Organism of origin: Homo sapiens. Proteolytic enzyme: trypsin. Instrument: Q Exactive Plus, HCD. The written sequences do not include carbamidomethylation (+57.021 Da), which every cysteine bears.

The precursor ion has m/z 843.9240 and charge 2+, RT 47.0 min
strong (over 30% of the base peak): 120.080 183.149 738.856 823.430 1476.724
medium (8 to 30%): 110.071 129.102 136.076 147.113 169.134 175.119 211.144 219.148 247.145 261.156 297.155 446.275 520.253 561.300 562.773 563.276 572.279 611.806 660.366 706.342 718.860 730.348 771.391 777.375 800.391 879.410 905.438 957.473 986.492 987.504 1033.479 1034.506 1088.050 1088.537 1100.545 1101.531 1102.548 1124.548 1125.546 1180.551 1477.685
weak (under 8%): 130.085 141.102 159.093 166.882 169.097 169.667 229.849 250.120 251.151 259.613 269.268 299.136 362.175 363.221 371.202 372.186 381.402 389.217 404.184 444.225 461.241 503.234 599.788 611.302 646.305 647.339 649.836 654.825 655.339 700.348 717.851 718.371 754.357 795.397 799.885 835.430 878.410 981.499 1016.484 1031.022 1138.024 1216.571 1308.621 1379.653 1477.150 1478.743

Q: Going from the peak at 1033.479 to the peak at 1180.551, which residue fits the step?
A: Here the gap is 147.072, a match for phenylalanine (F) with its residue mass of 147.068.

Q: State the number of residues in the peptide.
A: 14 residues.

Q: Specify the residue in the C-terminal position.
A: Lysine, written K.

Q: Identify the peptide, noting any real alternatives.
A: {"PIPAQFQQAWMQNK": 0.99}

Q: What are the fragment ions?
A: 120.08 = imm. F | 129.10 = y1-H2O | 130.09 = y1-NH3 | 147.11 = y1 | 159.09 = imm. W | 183.15 = a2 | 211.14 = b2 | 261.16 = y2 | 297.16 = internal-PAQ | 371.20 = y3-H2O | 372.19 = y3-NH3 | 389.22 = y3 | 444.23 = internal-PAQF | 503.23 = y4-NH3 | 520.25 = y4 | 646.31 = y10-NH3^2+ | 706.34 = y5 | 730.35 = y12-NH3^2+ | 738.86 = y12^2+ | 777.38 = y6 | 795.40 = y13^2+ | 905.44 = y7 | 981.50 = b9 | 1033.48 = y8 | 1180.55 = y9 | 1308.62 = y10 | 1379.65 = y11 | 1476.72 = y12

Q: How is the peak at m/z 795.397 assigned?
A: That's y13^2+ at m/z 795.397, in other words the last 13 residues (IPAQFQQAWMQNK), charge 2+.

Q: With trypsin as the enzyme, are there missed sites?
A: No, none.

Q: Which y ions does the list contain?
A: y1, y2, y3, y4, y5, y6, y7, y8, y9, y10, y11, y12 and y13.